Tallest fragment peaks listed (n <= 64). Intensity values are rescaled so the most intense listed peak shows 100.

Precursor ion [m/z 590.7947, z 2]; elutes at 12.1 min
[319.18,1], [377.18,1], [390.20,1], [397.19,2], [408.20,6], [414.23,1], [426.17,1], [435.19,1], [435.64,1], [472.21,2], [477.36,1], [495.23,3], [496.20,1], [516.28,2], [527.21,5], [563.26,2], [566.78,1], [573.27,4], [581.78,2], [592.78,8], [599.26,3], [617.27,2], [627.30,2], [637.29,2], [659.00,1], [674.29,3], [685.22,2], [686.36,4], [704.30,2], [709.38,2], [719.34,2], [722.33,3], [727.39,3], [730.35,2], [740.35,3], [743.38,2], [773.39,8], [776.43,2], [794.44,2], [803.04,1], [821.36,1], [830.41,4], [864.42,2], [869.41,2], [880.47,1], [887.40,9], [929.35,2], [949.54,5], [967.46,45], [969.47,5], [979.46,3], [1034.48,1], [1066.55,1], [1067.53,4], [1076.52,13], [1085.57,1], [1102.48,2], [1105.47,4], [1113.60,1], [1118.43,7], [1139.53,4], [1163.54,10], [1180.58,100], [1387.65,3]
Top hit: NVH(cam)SGSTFFK
Match confidence: likely, 75%
Assignments: 1180.58 [precursor]; 967.46 [y8]; 887.40 [b8]; 773.39 [y7]; 408.20 [b3]; 686.36 [y6]; 495.23 [b4]; 722.33 [b7-H2O]; 740.35 [b7]; 581.78 [precursor-H2O 2+]; 869.41 [b8-H2O]; 1034.48 [b9]; 435.19 [b8-H2O 2+]; 1066.55 [y9]

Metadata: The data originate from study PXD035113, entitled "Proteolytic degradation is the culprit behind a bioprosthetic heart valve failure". The sample originates from Homo sapiens. Digestion of the proteins employed trypsin. What were the spectra measured on? maXis.